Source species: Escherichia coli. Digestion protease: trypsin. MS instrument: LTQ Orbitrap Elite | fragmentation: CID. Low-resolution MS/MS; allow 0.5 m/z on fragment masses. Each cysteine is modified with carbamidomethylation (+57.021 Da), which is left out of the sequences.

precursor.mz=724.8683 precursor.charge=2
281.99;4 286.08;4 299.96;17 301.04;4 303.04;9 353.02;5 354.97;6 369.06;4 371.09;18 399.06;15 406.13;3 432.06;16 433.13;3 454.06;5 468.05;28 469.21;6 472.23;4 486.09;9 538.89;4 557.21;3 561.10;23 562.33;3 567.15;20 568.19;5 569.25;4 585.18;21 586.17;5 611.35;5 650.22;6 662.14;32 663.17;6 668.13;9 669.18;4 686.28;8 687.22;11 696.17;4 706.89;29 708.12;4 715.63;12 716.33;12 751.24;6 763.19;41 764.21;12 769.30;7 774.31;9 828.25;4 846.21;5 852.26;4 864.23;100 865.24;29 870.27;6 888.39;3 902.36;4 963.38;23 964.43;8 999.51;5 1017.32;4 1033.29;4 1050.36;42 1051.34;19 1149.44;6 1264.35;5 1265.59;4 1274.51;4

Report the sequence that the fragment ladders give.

The precursor's neutral mass is 1447.722 Da, given m/z 724.8683 and charge 2+.

We read the y series from the C-terminus, starting from water plus a proton (19.018):
y2 303.04: +284.02 = possibly F + H, or H + M(+15.99), or K/Q + R (order not shown)
y3 432.06: +129.02 = E
y4 561.10: +129.04 = E
y5 662.14: +101.04 = T
y6 763.19: +101.05 = T
y7 864.23: +101.04 = T
y8 963.38: +99.15 = V
y9 1050.36: +86.98 = S
y10 1149.44: +99.08 = V
y11 1264.35: +114.91 = D
Going from the last y ion to the whole peptide (MH+): 184.38 = possibly A + L/I, or P + S (order not shown)

The b ions, taken from the N-terminus, build up from a proton (1.007):
b? 299.96: +298.95 = possibly L/I + W (order not shown)
b? 399.06: +99.10 = V
b? 486.09: +87.03 = S
b? 585.18: +99.09 = V
b? 686.28: +101.10 = T
b? 888.39: +202.11 = possibly A + M, or D + S, or T + T (order not shown)
b? 1017.32: +128.93 = E
b? 1274.51: +257.19 = possibly A + W, or C(+57.02) + P, or E + K/Q, or R + T (order not shown)
What is left from the last b ion to MH+ less water: 156.21 = R

From b 1274.51, y 303.04 and the neutral mass: 127.81 = K/Q

Result: [gap 184.38]DVSVTTTEE(K/Q)R, incomplete where a mass is shown.

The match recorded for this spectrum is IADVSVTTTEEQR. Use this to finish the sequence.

IA accounts for the 184.38 gap (calc. 184.121).
Peptide mass: 1447.715 Da (calculated).

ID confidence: firm, 99%
Explained peaks:
mz,ion
281.99,b3-H2O
286.08,y2-NH3
299.96,b3
303.04,y2
371.09,a4
399.06,b4
432.06,y3
433.13,y3 13C
468.05,b5-H2O
469.21,b5-H2O 13C
486.09,b5
557.21,a6
561.10,y4
567.15,b6-H2O
568.19,b6-H2O 13C
585.18,b6
586.17,b6 13C
662.14,y5
663.17,y5 13C
668.13,y12²⁺ or b7-H2O
686.28,b7
715.63,p-H2O²⁺
763.19,y6
764.21,y6 13C
769.30,b8-H2O
846.21,y7-H2O
864.23,y7
865.24,y7 13C
870.27,b9-H2O
888.39,b9
963.38,y8
964.43,y8 13C
1017.32,b10
1033.29,y9-NH3
1050.36,y9
1051.34,y9 13C
1149.44,y10
1264.35,y11
1274.51,b12